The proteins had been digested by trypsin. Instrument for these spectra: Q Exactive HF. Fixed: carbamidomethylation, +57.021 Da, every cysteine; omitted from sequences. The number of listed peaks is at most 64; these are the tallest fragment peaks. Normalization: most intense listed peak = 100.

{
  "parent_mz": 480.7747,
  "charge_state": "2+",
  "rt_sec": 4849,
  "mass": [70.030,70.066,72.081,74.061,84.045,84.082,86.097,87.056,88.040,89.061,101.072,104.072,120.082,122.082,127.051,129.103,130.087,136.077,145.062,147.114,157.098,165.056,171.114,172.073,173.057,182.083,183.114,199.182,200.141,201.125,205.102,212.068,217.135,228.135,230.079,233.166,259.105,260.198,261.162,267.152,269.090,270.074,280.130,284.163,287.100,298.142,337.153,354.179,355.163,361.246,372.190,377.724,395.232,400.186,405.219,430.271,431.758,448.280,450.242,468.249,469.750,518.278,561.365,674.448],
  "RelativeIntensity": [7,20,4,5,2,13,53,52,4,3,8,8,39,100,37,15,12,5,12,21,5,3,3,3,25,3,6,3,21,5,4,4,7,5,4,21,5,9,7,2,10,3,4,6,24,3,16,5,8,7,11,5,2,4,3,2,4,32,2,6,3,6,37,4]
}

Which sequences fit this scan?
GDNILSTLK
Conf.: high

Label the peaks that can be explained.
147.11 -> y1+ | 260.20 -> y2+ | 361.25 -> y3+ | 448.28 -> y4+ | 561.37 -> y5+ | 674.45 -> y6+ | 173.06 -> b2+ | 287.10 -> b3+ | 400.19 -> b4+ | 129.10 -> y1-H2O+ | 130.09 -> y1-NH3+ | 430.27 -> y4-H2O+ | 269.09 -> b3-H2O+ | 270.07 -> b3-NH3+ | 145.06 -> a2+ | 259.11 -> a3+ | 372.19 -> a4+ | 74.06 -> imm(T) | 84.08 -> imm(K-NH3) | 86.10 -> imm(L/I) | 87.06 -> imm(N) | 88.04 -> imm(D)